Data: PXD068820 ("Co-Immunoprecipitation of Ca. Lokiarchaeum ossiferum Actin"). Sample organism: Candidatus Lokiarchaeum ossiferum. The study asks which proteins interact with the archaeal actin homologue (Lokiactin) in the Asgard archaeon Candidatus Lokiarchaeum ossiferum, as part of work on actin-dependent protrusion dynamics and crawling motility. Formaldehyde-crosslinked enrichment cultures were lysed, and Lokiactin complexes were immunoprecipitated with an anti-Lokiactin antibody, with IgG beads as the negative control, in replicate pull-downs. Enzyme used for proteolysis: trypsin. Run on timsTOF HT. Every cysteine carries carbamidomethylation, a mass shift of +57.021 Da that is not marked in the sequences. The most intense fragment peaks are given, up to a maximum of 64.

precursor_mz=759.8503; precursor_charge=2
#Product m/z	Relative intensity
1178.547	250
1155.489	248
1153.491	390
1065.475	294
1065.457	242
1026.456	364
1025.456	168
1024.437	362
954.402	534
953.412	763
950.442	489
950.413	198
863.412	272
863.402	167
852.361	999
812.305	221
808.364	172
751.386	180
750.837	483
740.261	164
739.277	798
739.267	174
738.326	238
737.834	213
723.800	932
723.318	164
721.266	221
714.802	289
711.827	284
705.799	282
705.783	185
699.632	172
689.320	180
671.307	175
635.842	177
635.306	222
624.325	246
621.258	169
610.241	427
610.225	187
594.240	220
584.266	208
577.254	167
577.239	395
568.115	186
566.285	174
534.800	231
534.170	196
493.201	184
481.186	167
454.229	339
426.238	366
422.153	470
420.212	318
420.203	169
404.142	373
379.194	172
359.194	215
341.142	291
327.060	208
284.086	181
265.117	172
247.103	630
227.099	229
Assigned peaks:
- 227.099: b2+
- 341.142: b3+
- 420.212: y4+
- 454.229: b4+
- 635.306: y6+
- 750.837: precursor-H2O++
- 863.412: y8+
- 950.442: y9+
- 1065.475: y10+
- 1178.547: y11+
Assignment: PENLDSDLNTESGK
Conf.: confident
Next best: none close
Mods: none
Mass error: +1.0 ppm
Source protein: GTP-binding protein (NEF87_003528, A0ABY6HUQ5)
Neutral mass: 1517.686 Da
Order taken from the database: P1-E2, D7-L8, N9-T10, E11-K14